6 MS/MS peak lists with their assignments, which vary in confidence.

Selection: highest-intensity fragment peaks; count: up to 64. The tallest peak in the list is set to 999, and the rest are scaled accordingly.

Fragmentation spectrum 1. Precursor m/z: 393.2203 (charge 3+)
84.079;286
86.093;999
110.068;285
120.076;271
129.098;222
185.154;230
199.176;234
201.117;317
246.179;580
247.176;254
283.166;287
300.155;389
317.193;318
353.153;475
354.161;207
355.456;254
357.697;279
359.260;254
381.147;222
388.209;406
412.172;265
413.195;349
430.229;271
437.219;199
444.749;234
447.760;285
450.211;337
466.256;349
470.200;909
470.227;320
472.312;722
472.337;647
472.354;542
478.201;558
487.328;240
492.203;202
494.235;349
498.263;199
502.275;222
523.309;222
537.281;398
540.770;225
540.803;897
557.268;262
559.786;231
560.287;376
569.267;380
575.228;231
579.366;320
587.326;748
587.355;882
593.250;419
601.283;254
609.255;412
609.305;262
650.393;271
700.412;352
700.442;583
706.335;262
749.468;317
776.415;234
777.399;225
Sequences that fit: no confident match

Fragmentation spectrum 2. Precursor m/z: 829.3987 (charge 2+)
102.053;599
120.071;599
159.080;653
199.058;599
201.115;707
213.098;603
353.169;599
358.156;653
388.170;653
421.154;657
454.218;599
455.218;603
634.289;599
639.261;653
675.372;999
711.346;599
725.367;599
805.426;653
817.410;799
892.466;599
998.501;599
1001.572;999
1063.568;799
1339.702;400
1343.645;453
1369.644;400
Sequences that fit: unidentified

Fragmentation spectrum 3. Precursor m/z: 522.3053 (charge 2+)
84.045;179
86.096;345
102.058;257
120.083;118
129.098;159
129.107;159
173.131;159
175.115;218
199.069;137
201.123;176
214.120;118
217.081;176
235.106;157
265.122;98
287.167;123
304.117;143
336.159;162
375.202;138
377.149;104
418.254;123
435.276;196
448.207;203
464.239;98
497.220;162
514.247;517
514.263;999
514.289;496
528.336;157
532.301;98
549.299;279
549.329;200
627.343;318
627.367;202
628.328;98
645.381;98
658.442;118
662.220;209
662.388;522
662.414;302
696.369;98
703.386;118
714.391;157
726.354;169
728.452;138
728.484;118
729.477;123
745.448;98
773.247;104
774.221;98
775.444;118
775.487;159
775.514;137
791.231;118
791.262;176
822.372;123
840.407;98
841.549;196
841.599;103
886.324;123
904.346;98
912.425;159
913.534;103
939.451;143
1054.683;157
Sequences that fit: unassigned

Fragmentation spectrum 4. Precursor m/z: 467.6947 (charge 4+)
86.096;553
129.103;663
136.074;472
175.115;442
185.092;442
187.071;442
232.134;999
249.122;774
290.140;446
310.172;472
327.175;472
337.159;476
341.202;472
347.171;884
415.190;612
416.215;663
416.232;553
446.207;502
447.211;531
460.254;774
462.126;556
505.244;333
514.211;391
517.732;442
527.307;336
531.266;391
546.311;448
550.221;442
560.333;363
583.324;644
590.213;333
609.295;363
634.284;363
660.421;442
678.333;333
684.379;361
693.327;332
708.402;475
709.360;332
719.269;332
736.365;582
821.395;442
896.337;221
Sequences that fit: no peptide assigned

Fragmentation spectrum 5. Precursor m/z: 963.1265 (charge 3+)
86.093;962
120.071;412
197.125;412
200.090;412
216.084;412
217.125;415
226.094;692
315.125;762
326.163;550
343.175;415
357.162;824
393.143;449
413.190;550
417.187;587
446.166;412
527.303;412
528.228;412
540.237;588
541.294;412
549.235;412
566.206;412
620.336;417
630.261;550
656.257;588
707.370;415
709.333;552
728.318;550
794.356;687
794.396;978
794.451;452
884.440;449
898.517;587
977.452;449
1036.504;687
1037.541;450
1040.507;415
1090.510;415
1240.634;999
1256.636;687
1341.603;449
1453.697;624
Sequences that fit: no reliable match

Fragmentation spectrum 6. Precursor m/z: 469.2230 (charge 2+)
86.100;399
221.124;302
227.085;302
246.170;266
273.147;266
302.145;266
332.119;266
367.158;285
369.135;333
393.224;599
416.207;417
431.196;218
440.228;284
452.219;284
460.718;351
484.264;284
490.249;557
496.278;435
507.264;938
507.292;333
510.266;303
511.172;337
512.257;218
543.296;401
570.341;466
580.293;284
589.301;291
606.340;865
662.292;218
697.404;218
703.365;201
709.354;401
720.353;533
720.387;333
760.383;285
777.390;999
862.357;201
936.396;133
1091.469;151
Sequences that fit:
  C[Carbamidomethyl]GNVNFAR (strong, 85%)
Cleavages seen: 5 of 7
Matched peaks: y_3 at 393.224 | y_4-17 at 490.249 | y_4 at 507.264 | y_5-17 at 589.301 | y_5 at 606.340 | y_6-17 at 703.365 | y_6 at 720.387 | y_7-17 at 760.383 | y_7 at 777.390

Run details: The sample is from Homo sapiens. The digest was prepared with trypsin. Acquisition was done on TripleTOF 5600.